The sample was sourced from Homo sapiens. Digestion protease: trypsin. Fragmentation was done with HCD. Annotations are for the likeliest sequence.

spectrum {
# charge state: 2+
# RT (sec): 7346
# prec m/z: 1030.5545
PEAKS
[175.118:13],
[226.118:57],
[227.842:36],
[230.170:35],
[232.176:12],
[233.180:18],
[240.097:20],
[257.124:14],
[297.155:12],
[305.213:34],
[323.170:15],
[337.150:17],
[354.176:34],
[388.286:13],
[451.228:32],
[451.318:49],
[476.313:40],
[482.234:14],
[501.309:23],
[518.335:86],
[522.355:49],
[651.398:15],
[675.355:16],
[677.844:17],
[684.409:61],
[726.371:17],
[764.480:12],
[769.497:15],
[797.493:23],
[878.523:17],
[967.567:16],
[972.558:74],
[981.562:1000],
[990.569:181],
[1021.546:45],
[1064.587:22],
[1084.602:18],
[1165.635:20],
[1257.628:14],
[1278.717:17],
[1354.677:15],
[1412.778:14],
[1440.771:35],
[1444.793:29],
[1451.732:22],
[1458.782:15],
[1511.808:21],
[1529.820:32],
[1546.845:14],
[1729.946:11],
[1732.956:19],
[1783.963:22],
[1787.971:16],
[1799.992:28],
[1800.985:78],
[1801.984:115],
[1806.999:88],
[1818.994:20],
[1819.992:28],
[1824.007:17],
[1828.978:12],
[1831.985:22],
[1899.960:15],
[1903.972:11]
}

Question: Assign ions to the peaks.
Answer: {"451.318": "y1 +K[+304.2071]", "522.355": "y2 +A", "651.398": "y3 +E", "764.480": "y4 +L", "878.523": "y5 +N", "1064.587": "y7 +GE", "1165.635": "y8 +T", "1278.717": "y9 +L", "518.335": "b2 +[+304.2071]-GR", "1444.793": "y11-H3PO4", "501.309": "b2-NH3", "684.409": "b4-H3PO4", "797.493": "b5-H3PO4", "1084.602": "b8-H3PO4", "1440.771": "b11-H3PO4", "1511.808": "b12-H3PO4", "981.562": "prec-H3PO4 2+", "1021.546": "prec-H2O 2+", "305.213": "cleaved tag"}

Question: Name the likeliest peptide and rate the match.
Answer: {"[+304.2071]-GRPS[+79.9663]LTGENLEAK[+304.2071]": "confident"}

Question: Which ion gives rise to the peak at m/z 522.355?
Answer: The peak at m/z 522.355 is assigned to y2, which represents the last 2 residues (AK), charge 1+.

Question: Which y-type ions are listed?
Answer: y1, y2, y3, y4, y5, y7, y8 and y9.